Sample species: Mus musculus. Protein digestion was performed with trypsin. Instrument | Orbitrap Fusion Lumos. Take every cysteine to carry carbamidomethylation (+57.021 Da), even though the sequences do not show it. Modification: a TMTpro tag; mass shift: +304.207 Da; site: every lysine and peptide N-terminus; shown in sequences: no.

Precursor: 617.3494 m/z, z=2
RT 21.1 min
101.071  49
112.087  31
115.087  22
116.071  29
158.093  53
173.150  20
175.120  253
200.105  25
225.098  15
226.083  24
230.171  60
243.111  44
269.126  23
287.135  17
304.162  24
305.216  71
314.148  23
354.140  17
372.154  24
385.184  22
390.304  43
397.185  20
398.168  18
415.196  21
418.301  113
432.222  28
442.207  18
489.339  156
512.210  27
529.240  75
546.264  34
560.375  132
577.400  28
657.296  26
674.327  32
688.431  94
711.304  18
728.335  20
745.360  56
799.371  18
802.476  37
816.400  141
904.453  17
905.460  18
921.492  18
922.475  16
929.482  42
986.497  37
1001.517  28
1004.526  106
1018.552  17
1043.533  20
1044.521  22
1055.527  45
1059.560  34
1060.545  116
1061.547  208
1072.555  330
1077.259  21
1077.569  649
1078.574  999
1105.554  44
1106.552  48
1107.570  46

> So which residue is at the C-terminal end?
Residue: arginine (R).

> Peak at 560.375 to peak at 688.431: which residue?
The two peaks differ by 128.056; this matches glutamine (Q), residue mass 128.059.

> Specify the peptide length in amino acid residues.
8 residues long.

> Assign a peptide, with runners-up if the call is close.
- LAAQNQER, firm

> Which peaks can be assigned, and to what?
175.120: y1, 489.339: b2, 816.400: y7, 560.375: b3, 418.301: b1, 688.431: b4, 529.240: y4-NH3, 305.216: whole tag, 745.360: y6, 158.093: y1-NH3, 101.071: immonium Q, 390.304: a1, 802.476: b5, 546.264: y4, 674.327: y5, 112.087: immonium R-NH3, 432.222: y3, 657.296: y5-NH3, 304.162: y2, 372.154: int NQE, 314.148: int AQN, 385.184: int AAQN, 415.196: y3-NH3, 728.335: y6-NH3, 442.207: int AQNQ, 799.371: y7-NH3, 287.135: y2-NH3, 354.140: int NQE-H2O

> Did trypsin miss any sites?
It has none.

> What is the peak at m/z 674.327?
m/z 674.327 is identified as y5, representing the last 5 residues (QNQER), charge 1+.

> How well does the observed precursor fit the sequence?
Taking 617.3472 as the calculated m/z, the error equals +3.6 ppm.

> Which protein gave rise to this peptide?
cAMP-regulated phosphoprotein 21 (Arpp21, Q9DCB4), residues 45 to 52.